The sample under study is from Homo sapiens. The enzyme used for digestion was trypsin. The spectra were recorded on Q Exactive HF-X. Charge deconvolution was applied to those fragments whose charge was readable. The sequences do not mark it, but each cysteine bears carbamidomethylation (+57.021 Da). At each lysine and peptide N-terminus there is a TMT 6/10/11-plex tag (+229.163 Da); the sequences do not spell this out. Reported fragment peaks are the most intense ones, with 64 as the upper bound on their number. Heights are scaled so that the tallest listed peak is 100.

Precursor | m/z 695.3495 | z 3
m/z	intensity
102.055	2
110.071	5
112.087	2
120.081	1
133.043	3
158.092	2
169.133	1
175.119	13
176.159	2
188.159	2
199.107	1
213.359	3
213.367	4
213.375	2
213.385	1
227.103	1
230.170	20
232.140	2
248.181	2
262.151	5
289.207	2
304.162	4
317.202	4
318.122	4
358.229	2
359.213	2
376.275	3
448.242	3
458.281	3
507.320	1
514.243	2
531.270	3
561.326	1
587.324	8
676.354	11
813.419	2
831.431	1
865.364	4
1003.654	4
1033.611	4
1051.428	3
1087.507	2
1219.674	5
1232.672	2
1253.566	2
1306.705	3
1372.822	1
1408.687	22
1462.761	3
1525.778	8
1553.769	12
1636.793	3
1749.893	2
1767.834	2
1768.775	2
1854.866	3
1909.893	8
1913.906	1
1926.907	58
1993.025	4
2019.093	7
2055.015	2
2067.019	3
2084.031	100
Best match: SMLDKGESSCPVCR
Confidence: 0.99
Alternatives: nothing close
Modifications: only the fixed ones
Theoretical neutral mass: 2083.0266 Da
Intensity explained: 60%
Cleavages seen: 10 of 13
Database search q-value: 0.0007
Source protein: Tripartite motif-containing protein 5 (TRIM5, Q9C035)
Species: Homo sapiens
Neutral mass: 2083.027 Da
Peak labels: 102.055 Imm-E; 112.087 Imm-R-NH3; 133.043 Imm-C(cam); 158.092 y1-NH3+; 175.119 y1+; 230.170 tag ion; 289.207 a1+; 317.202 b1+; 318.122 y2-NH3+; 448.242 b2+; 514.243 y4-NH3+; 531.270 y4+; 561.326 b3+; 676.354 b4+; 865.364 y7+; 1033.611 b5+; 1051.428 y9+; 1219.674 b7+; 1306.705 b8+; 1408.687 y10+; 1525.778 a10+; 1553.769 b10+; 1636.793 y12+; 1749.893 b12+; 1767.834 y13+; 2084.031 prec+